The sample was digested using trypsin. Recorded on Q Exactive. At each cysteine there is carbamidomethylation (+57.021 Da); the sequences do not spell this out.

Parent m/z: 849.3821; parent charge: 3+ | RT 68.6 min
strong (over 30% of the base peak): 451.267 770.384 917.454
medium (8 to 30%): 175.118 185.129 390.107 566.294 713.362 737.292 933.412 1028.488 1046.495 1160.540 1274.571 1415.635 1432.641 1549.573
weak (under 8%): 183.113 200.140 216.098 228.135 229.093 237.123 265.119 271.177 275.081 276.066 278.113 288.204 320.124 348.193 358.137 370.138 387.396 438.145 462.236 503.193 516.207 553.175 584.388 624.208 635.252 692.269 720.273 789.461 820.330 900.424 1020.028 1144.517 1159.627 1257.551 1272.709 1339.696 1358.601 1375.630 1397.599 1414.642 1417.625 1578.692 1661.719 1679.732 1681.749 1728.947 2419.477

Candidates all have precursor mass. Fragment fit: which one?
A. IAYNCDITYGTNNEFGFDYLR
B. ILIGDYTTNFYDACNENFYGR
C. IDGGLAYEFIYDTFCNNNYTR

It's A: IAYNCDITYGTNNEFGFDYLR. Series b and y, matched ions: 16 for A, 1 for B and 1 for C.

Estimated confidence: secure, 99%
Peak labels: 175.118 -> y1, 288.204 -> y2, 451.267 -> y3, 566.294 -> y4, 713.362 -> y5, 770.384 -> y6, 917.454 -> y7, 1046.495 -> y8, 1160.540 -> y9, 1274.571 -> y10, 1375.630 -> y11, 1432.641 -> y12, 185.129 -> b2, 348.193 -> b3, 462.236 -> b4, 737.292 -> b6, 271.177 -> y2-NH3, 900.424 -> y7-NH3, 1028.488 -> y8-H2O, 1257.551 -> y10-NH3, 1358.601 -> y11-NH3, 1414.642 -> y12-H2O, 1415.635 -> y12-NH3, 1578.692 -> y13-NH3, 1679.732 -> y14-NH3, 720.273 -> b6-NH3, 933.412 -> b8-H2O, 216.098 -> internal TN, 229.093 -> internal NN, 237.123 -> internal TY-CO, 265.119 -> internal TY, 275.081 -> internal NC, 276.066 -> internal CD, 278.113 -> internal YN, 320.124 -> internal GFD, 358.137 -> internal NNE, 390.107 -> internal NCD, 438.145 -> internal YNC, 503.193 -> internal NCDI, 553.175 -> internal YNCD